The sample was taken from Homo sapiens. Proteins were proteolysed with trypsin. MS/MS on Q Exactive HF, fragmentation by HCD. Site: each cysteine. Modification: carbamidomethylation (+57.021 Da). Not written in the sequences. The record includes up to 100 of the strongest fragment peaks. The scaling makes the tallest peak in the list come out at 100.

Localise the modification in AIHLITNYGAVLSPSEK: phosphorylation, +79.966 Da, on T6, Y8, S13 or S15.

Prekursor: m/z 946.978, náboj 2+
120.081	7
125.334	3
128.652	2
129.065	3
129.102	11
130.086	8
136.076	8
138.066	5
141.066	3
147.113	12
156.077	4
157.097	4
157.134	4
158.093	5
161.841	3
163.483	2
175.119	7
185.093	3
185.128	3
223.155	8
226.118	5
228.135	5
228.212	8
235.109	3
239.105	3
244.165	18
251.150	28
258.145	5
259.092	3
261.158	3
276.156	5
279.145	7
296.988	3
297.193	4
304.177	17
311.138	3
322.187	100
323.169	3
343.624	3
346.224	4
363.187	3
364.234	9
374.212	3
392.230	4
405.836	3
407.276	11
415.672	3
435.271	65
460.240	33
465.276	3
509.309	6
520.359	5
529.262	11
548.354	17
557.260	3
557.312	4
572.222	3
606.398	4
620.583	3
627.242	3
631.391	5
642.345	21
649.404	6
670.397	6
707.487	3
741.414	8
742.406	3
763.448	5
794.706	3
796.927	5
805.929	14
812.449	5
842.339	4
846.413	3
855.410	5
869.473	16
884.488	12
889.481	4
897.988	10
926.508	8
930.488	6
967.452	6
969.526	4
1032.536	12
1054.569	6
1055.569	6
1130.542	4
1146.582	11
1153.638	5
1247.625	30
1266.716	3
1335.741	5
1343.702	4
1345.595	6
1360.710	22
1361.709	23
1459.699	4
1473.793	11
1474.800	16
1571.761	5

The assignment to S13 agrees with y3 at 363.187 and y4 at 460.240, while the assignment to S15 does not. The signal assigned to b8 at 926.508, y9 at 967.452 and b10 at 1054.569 is compatible with S13 and not with Y8. It is S13, and not T6, that fits b6 at 649.404, b8 at 926.508 and b10 at 1054.569. Answer: S13 (AIHLITNYGAVLS(ph)PSEK).

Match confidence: 99%
Annotation: {"internal GA": 129.065, "y1-H2O": 129.102, "y1-NH3": 130.086, "immonium Y": 136.076, "y1": 147.113, "internal PS-CO": 157.097, "a2": 157.134, "internal PS": 185.093, "b2": 185.128, "internal IH-CO": 223.155, "internal GAV": 228.135, "internal IH": 251.150, "y2-H2O": 258.145, "y2": 276.156, "b3-H2O": 304.177, "b3": 322.187, "y3": 363.187, "internal IHL": 364.234, "a4": 407.276, "b4": 435.271, "y4": 460.240, "a5": 520.359, "y5-H3PO4": 529.262, "b5": 548.354, "y5": 627.242, "b6-H2O": 631.391, "y6-H3PO4": 642.345, "b6": 649.404, "y7-H3PO4": 741.414, "b7": 763.448, "y15-H3PO4^2": 805.929, "y8-H3PO4": 812.449, "y15-NH3^2": 846.413, "y9-H3PO4": 869.473, "p-H3PO4^2": 897.988, "b8": 926.508, "y9": 967.452, "y10-H3PO4": 1032.536, "b10": 1054.569, "b10+i": 1055.569, "y11-H3PO4": 1146.582, "b11": 1153.638, "y12-H3PO4": 1247.625, "b12": 1266.716, "b13-H3PO4": 1335.741, "y12": 1345.595, "y13-H3PO4": 1360.710, "y13-H3PO4+i": 1361.709, "y14-H3PO4": 1473.793, "y14-H3PO4+i": 1474.800, "y14": 1571.761}